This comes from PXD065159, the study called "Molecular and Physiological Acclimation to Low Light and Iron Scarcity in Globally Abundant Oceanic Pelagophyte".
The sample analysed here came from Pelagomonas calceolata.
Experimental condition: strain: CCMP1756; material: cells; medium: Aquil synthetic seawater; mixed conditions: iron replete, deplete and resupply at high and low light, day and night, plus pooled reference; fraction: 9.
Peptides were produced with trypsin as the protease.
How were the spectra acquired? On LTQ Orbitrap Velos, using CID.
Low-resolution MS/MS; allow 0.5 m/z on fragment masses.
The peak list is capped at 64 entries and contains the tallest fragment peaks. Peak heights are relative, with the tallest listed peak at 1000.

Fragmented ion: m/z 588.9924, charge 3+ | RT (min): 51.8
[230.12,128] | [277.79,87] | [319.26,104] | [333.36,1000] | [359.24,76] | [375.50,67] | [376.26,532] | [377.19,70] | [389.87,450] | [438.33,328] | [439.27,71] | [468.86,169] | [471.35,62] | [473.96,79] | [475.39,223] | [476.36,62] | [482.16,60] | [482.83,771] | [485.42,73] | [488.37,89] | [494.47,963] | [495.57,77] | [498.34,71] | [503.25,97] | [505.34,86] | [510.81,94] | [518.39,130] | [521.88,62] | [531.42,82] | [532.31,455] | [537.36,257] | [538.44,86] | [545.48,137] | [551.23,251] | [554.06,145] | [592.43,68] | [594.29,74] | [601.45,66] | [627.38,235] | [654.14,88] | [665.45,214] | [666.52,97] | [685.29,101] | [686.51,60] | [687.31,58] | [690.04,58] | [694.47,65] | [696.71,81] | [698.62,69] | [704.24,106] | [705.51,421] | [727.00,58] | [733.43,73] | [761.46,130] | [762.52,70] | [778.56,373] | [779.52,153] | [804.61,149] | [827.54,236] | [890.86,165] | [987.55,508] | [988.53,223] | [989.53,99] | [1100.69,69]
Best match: (tmt)-AHVQLPEC(cam)LEALR
Reliability: 99%
Modified residues: a TMT 6/10/11-plex tag on the N-terminus and carbamidomethylation on C8
Error: -0.1 ppm
Cleavages seen: 7 of 12
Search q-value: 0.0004
Source protein: GTP cyclohydrolase II (PECAL_6P18110, A0A8J2T0R7)
Location: 686-698
Protein's organism: Pelagomonas calceolata
Precursor neutral mass: 1763.955 Da
Peak labels: b4^2 (333.36) | y3 (359.24) | b5^2 (389.87) | b2 or b6^2 (438.33) | y4-NH3 (471.35) | y8-H2O^2 (485.42) | y4 (488.37) | y8^2 (494.47) | b7^2 (503.25) | b3 (537.36) | b3+i (538.44) | y9^2 (551.23) | y5 (601.45) | b4 (665.45) | b4+i (666.52) | b10^2 (704.24) | y6 (761.46) | y6+i (762.52) | b5 (778.56) | b5+i (779.52) | y8 (987.55) | y8+i (988.53) | y9 (1100.69)